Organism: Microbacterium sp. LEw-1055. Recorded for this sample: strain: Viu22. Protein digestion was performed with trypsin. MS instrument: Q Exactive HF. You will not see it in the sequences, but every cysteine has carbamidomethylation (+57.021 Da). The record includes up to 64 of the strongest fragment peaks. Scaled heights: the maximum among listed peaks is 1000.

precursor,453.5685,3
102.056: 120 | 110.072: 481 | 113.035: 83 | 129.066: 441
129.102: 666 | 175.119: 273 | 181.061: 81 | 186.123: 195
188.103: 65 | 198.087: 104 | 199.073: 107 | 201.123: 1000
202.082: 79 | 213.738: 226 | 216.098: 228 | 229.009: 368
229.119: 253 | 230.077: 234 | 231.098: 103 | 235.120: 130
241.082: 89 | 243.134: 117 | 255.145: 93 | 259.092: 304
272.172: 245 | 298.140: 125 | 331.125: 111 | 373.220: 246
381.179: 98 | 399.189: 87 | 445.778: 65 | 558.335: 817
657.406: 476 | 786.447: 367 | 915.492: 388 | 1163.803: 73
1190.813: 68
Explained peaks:
175.119: y1
272.172: y2
373.220: y3
558.335: y5
657.406: y6
786.447: y7
915.492: y8
216.098: b2
331.125: b3
255.145: y2-NH3
198.087: b2-H2O
199.073: b2-NH3
188.103: a2
102.056: immonium E
Likeliest peptide: TNDIEEVGKTPR
Confidence in the match: 99%
Lower-ranked matches: n/a
Formula: C56H95N17O22
Measured neutral mass: 1357.684 Da
Order taken from the database: T1-N2, G8-K9